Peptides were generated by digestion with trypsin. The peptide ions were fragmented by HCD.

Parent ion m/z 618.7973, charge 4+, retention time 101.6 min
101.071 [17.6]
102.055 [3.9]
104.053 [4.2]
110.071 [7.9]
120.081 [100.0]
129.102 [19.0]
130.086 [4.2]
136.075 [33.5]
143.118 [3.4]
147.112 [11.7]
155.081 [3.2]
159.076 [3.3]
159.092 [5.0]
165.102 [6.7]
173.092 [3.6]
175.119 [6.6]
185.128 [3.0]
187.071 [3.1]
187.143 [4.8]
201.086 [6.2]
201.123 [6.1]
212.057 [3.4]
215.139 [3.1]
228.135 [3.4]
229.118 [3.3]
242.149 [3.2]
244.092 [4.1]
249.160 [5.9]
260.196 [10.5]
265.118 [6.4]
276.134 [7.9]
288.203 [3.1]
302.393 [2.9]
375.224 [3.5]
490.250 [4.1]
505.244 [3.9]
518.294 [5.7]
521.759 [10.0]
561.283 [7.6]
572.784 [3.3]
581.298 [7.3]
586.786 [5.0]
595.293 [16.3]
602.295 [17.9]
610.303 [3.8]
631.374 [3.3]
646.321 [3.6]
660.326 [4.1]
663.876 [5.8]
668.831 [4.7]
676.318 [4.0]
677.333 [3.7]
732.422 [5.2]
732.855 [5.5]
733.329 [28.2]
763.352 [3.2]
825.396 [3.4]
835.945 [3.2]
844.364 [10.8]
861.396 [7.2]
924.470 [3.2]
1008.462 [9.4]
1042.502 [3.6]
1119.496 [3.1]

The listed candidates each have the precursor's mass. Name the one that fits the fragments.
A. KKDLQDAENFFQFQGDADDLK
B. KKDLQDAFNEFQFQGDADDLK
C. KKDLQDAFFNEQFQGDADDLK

Answer: A
Match counts for b and y ions: 15 for A, 13 for B and 12 for C.

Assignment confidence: very strong
Peak identities: imm. F 120.08, y7 733.33, b2^2 129.10, imm. Q 101.07, b10^2 595.29, y1 147.11, y8-17 844.36, y2 260.20, b9^2 521.76, y9 1008.46, int FQ 276.13, y5 561.28, y8 861.40, int AE 201.09, int DL-28 201.12, b12^2 732.86, b10-17^2 586.79, b11^2 668.83, y1-17 130.09, b11-17^2 660.33, int QD 244.09, y4 490.25, y6 676.32, imm. E 102.06, b9 1042.50, int AE-28 173.09, y3 375.22, int DA-28 159.08, int DL 229.12, int LQ 242.15, int DA 187.07, y10-17 1119.50